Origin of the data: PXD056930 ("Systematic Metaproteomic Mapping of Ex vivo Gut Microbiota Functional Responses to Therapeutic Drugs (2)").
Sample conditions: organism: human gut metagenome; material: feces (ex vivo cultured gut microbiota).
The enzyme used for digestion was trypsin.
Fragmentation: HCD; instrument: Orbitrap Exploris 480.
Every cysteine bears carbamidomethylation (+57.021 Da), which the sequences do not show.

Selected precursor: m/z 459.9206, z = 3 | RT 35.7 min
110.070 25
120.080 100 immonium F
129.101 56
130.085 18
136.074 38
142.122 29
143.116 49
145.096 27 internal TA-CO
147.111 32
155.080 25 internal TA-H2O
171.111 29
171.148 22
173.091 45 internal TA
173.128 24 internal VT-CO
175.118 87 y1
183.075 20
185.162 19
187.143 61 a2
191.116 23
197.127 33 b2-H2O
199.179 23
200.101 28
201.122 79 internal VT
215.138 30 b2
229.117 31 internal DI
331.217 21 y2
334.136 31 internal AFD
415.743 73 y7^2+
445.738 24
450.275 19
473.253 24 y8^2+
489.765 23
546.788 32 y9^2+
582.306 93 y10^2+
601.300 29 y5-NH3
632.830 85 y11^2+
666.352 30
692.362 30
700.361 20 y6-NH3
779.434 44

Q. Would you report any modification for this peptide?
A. Nope.

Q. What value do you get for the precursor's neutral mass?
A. 1376.740 Da, from (m/z − 1.00728) × 3.

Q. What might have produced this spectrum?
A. ITAFDIVTGERR (confident)

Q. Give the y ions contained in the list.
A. y1, y2, y7, y8, y9, y10 and y11.